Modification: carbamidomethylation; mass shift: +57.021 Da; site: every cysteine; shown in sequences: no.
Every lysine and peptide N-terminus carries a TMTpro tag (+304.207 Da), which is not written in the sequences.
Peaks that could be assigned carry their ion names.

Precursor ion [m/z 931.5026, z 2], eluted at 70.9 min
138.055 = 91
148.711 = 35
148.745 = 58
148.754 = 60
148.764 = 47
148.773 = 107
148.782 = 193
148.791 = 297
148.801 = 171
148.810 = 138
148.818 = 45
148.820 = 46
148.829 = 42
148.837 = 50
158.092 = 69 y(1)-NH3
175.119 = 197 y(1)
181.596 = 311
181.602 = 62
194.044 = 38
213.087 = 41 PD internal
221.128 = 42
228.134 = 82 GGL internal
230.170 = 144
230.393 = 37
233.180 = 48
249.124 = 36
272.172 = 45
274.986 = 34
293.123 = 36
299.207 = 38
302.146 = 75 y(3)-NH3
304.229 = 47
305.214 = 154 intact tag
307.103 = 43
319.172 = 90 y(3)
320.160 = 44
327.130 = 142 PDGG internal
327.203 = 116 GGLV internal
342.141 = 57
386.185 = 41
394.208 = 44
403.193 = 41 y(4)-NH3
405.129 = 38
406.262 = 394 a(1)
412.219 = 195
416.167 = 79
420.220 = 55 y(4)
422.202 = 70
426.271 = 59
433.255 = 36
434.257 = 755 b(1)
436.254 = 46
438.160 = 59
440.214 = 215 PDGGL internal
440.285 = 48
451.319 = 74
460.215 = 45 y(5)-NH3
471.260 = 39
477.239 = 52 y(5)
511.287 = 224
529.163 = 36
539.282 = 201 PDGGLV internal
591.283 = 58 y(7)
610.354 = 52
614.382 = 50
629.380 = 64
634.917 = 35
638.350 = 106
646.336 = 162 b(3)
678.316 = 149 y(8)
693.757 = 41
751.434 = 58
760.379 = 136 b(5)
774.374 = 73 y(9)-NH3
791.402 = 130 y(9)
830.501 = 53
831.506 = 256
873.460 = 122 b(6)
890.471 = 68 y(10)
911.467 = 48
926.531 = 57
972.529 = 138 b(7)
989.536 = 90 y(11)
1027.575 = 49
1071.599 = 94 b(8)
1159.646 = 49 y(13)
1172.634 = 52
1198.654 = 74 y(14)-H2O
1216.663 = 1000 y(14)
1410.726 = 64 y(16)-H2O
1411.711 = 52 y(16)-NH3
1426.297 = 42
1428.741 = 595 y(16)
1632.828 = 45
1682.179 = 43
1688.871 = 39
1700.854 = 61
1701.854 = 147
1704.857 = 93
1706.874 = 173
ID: EPDGGLVVLSGGGTSGR (99%)
Theoretical neutral mass: 1860.9866 Da
Mass error: +2.2 ppm
Intensity explained: 53%
Cleavages seen: 13 of 16
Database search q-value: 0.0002
Protein match: Glucokinase regulatory protein (Gckr, Q91X44)
Location: 96-112
Stretches of unproven order: P2-D3, S15-G16

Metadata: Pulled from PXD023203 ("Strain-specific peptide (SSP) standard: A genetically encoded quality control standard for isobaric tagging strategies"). Species: Mus musculus. Sample conditions: material: liver; mixed channels: liver from 8 mouse strains (129S1/SvImJ, A/J, C57BL/6J, CAST/EiJ, NOD/ShiLtJ, NZO/HlLtJ, PWK/PhJ, WSB/EiJ). Protease: trypsin. Note that the data were acquired on Orbitrap Eclipse with HCD fragmentation.